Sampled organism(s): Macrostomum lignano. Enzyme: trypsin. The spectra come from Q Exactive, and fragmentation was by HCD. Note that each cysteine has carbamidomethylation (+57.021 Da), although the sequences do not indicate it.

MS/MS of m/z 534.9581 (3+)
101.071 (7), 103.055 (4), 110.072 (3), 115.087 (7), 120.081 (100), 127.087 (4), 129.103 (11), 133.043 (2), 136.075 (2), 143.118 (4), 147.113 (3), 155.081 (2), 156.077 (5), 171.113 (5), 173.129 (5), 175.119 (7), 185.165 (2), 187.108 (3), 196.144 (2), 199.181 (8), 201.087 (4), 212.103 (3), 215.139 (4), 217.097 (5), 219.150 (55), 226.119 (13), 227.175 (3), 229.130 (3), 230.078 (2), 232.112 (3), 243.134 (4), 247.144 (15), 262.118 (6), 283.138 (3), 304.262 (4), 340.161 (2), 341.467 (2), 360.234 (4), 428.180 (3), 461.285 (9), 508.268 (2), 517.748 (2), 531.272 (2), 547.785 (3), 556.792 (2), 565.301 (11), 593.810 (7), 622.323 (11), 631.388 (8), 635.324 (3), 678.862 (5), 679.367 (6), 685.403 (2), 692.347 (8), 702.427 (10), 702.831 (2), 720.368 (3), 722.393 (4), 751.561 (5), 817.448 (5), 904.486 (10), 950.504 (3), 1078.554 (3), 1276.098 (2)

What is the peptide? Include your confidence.
FVIGGPQSDAGLTGRK
Conf.: very strong, 99%
Alternatives: -

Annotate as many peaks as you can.
101.071 is Q immonium; 120.081 is F immonium; 127.087 is int GP-28; 129.103 is y1-18; 143.118 is int IG-28; 147.113 is y1; 155.081 is int GP; 171.113 is int IG; 212.103 is int GGP; 215.139 is int LT; 219.150 is a2; 226.119 is int PQ; 229.130 is b2-18; 247.144 is b2; 283.138 is int GPQ; 340.161 is int GGPQ; 360.234 is b3; 428.180 is int PQSD; 461.285 is y4; 508.268 is y10-17(2+); 556.792 is y11-17(2+); 565.301 is y11(2+); 593.810 is y12(2+); 622.323 is y13(2+); 631.388 is y6; 678.862 is y14(2+); 679.367 is y14(2+) isotope; 685.403 is y7-17; 702.427 is y7; 720.368 is b15-17(2+); 817.448 is y8; 904.486 is y9

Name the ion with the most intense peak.
Peak at m/z 120.081, assigned F immonium: the immonium ion of phenylalanine.

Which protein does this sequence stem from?
S-adenosylmethionine synthase (BOX15_Mlig014959g2, A0A267EMZ1), residues 244 to 259 (shared; other genes: 6).

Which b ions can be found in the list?
b2 and b3.

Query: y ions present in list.
y1, y4, y6, y7, y8, y9, y11, y12, y13 and y14.